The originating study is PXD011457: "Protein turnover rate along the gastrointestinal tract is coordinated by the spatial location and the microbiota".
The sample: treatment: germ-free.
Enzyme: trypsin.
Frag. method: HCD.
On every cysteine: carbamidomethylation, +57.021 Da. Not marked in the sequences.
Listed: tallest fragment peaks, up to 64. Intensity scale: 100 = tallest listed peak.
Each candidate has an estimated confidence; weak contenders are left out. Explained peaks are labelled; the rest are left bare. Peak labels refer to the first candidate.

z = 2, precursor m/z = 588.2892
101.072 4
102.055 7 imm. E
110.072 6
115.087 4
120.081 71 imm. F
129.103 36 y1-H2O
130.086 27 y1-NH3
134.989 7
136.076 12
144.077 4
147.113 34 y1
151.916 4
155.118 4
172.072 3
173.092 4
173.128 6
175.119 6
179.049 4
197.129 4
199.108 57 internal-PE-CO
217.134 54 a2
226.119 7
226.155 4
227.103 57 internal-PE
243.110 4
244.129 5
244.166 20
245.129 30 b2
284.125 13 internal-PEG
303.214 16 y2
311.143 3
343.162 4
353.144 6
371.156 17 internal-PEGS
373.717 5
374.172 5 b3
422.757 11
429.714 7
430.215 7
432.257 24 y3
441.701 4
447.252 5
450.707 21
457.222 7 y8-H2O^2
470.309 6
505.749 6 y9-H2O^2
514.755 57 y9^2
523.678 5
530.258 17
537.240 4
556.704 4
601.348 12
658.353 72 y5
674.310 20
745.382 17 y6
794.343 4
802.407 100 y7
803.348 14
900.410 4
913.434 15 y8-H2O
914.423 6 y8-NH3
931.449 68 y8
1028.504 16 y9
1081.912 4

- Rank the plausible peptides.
  FPEGSPEERK
Match confidence: 99%

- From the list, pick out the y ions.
  y1, y2, y3, y5, y6, y7, y8 and y9.

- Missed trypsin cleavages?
  Yes; the enzyme missed 1, after R9.